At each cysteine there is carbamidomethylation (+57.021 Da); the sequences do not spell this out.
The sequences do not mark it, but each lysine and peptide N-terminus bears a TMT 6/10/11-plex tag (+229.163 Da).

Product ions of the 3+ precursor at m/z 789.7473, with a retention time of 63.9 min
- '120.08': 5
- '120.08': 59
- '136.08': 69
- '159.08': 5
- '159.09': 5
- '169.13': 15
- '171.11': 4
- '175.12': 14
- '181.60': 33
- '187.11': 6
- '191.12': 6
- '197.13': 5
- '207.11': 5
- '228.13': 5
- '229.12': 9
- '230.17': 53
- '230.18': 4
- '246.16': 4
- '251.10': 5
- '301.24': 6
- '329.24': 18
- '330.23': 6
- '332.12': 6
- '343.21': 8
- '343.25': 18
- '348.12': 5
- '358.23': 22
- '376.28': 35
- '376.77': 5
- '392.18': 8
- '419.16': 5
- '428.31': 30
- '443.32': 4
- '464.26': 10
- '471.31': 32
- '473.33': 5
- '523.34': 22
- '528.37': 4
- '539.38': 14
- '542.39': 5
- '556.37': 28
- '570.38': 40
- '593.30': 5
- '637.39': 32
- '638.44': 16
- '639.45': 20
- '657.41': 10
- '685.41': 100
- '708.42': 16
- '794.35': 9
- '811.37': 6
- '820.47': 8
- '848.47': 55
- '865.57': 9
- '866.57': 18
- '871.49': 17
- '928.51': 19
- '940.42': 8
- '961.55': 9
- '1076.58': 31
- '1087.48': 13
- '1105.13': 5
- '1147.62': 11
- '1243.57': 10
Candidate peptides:
#1 VVQEYIDAFSDYANFK, 0.99
PTMs: only the fixed ones | Molecular formula: C105[13C]8H165N21[15N]2O32 | Monoisotopic mass: 2366.2200 Da | Error: +0.0 ppm | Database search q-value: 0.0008 | Protein's organism: Rattus norvegicus | Precursor neutral mass: 2366.220 Da | Order not fixed by the main ion series: F9-D11
Annotated peaks:
| m/z | ion |
|---|---|
| 120.08 | imm F |
| 136.08 | imm Y |
| 228.13 | VQ internal |
| 229.12 | ID internal |
| 230.17 | whole tag |
| 301.24 | a1 |
| 329.24 | b1 |
| 376.28 | y1 |
| 392.18 | YID internal |
| 428.31 | b2 |
| 523.34 | y2 |
| 528.37 | a3 |
| 556.37 | b3 |
| 637.39 | y3 |
| 657.41 | a4 |
| 685.41 | b4 |
| 708.42 | y4 |
| 820.47 | a5 |
| 848.47 | b5 |
| 871.49 | y5 |
| 961.55 | b6 |
| 1076.58 | b7 |
| 1147.62 | b8 |

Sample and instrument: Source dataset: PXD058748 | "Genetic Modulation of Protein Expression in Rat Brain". The sample was prepared from Rattus norvegicus. The sample: material: whole brain. Peptides were produced with trypsin as the protease. Spectra were recorded on Orbitrap Fusion using HCD fragmentation.